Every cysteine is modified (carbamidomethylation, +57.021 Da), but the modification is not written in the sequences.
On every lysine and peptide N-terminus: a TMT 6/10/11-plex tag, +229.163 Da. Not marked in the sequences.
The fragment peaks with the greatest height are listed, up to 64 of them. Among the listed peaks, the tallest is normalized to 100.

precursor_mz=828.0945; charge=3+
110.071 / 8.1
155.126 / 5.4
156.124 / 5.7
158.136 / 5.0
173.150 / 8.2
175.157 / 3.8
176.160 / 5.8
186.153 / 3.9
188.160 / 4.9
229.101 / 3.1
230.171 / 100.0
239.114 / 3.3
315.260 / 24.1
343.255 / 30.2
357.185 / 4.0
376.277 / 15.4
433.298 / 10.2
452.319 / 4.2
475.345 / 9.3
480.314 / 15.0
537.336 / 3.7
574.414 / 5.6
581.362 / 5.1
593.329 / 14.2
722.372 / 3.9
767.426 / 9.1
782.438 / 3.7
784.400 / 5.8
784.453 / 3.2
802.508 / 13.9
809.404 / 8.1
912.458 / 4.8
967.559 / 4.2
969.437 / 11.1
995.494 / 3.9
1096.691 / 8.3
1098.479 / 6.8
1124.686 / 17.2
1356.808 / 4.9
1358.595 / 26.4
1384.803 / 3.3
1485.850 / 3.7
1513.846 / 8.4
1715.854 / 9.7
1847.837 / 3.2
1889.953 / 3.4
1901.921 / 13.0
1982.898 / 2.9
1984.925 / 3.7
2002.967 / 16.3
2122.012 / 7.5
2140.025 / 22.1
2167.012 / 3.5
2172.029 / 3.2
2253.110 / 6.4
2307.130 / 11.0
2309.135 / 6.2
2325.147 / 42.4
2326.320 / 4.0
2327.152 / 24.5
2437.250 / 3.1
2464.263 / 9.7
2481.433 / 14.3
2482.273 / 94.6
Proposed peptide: IHTGEKPYECSECGK
Assignment confidence: highly likely
Alternative assignments: LHTGEKPYECSECGK (less likely)
Mass alone cannot separate the I and L versions.
PTMs: only the fixed ones
Elemental formula: C98[13C]12H175N24[15N]3O33S2
Monoisotopic mass: 2481.2601 Da
Intensity explained: 67%
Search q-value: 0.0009
Order taken from the database: G4-E5, P7-Y8
Fragment assignments (top candidate): 230.171 = cleaved tag; 2482.273 = p; 343.255 = b1; 1358.595 = y9; 315.260 = a1; 2140.025 = y14; 1124.686 = b6; 2002.967 = y13; 376.277 = y1; 480.314 = b2; 593.329 = y3; 1901.921 = y12; 969.437 = y6; 433.298 = y2; 1715.854 = y10; 767.426 = b5; 1513.846 = b9; 1096.691 = a6; 809.404 = y5; 110.071 = immonium H; 2122.012 = y14-H2O; 1098.479 = y7; 581.362 = b3; 1356.808 = a8; 452.319 = a2; 722.372 = y4; 1485.850 = a9; 1889.953 = b12; 1384.803 = b8

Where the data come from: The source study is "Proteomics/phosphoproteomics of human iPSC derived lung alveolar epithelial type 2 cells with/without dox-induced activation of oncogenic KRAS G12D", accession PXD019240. The specimen is from Homo sapiens. Sample details: strain: iPSC line with NKX2-1 GFP and SFTPC tdTomato reporters; material: iPSC-derived alveolar epithelial type 2 cells; genotype: doxycycline-inducible KRAS G12D in AAVS1; extract: whole proteome; tmt mix: doxycycline vs vehicle. Enzyme: trypsin. Instrument | Q Exactive HF-X. Multiply charged fragments may be listed at their singly charged m/z, since the data were charge-deconvoluted.